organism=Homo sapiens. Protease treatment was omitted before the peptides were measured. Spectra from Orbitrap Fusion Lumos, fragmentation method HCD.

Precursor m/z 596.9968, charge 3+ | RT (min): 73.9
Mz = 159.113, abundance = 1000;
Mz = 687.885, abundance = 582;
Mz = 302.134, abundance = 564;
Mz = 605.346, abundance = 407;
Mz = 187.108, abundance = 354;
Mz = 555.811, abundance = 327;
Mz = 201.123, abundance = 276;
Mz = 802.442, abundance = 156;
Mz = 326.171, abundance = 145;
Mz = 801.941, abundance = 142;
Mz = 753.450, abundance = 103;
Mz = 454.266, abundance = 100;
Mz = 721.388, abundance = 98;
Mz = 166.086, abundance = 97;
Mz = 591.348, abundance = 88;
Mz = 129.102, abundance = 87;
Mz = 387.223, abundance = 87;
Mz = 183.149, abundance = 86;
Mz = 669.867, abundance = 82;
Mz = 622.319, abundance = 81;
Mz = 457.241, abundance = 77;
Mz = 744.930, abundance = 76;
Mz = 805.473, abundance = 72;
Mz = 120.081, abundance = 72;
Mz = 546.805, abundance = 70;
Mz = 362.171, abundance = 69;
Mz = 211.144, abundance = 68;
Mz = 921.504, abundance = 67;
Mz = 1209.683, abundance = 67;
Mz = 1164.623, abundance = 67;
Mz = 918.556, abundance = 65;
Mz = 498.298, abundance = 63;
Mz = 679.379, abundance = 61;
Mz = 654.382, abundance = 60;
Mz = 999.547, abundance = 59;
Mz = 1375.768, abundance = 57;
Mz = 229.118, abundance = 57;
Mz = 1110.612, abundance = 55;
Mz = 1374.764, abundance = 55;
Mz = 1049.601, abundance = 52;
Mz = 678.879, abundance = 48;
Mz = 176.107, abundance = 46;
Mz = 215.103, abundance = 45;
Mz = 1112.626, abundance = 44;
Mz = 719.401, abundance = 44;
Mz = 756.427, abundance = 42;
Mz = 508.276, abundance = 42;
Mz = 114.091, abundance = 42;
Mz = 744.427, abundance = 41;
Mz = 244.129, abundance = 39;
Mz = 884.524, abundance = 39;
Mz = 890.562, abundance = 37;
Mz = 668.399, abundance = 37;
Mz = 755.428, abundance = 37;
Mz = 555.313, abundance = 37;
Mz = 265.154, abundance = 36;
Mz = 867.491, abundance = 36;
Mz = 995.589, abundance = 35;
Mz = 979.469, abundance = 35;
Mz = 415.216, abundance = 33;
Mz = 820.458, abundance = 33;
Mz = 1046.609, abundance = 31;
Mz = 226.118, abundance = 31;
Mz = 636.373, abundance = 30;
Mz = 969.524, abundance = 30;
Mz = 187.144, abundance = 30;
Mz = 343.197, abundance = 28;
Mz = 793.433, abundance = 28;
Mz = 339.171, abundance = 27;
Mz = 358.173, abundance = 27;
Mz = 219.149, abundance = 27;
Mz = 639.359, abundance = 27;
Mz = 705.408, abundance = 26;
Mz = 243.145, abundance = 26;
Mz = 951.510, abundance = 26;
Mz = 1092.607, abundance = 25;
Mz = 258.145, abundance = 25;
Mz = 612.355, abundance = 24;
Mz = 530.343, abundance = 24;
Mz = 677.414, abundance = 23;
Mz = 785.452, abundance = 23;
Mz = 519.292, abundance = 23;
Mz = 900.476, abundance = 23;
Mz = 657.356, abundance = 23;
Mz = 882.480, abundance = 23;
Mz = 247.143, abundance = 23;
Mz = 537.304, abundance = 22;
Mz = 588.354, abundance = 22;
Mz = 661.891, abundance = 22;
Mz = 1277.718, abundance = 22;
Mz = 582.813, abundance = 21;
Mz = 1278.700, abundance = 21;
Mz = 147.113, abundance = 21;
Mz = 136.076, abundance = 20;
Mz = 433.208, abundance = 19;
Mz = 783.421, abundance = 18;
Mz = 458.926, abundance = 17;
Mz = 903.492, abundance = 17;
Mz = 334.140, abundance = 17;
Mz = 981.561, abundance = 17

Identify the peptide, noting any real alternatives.
SVDIPLDKTVVNKDVF, near certain

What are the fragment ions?
| m/z | ion |
|---|---|
| 166.086 | y1 |
| 265.154 | y2 |
| 508.276 | y4 |
| 622.319 | y5 |
| 721.388 | y6 |
| 820.458 | y7 |
| 921.504 | y8 |
| 1049.601 | y9 |
| 1164.623 | y10 |
| 582.813 | y10++ |
| 1277.718 | y11 |
| 639.359 | y11++ |
| 1374.764 | y12 |
| 687.885 | y12++ |
| 744.427 | y13++ |
| 801.941 | y14++ |
| 187.108 | b2 |
| 302.134 | b3 |
| 415.216 | b4 |
| 969.524 | b9 |
| 705.408 | b13++ |
| 247.143 | y2-H2O |
| 362.171 | y3-H2O |
| 802.442 | y7-H2O |
| 903.492 | y8-H2O |
| 678.879 | y12-H2O++ |
| 793.433 | y14-NH3++ |
| 951.510 | b9-H2O |
| 159.113 | a2 |
| 387.223 | a4 |
| 183.149 | int IP-CO |
| 201.123 | int TV |
| 211.144 | int IP |
| 215.103 | int VD |
| 229.118 | int DI |
| 243.145 | int NK |
| 244.129 | int DK |
| 326.171 | int DIP |
| 343.197 | int KDV |
| 358.173 | int NKD |
| 454.266 | int PLDK |
| 457.241 | int VNKD |
| 555.313 | int PLDKT |
| 654.382 | int PLDKTV |
| 120.081 | F immonium |
| 679.379 | y12-H2O++ 13C |
| 1375.768 | y12 13C |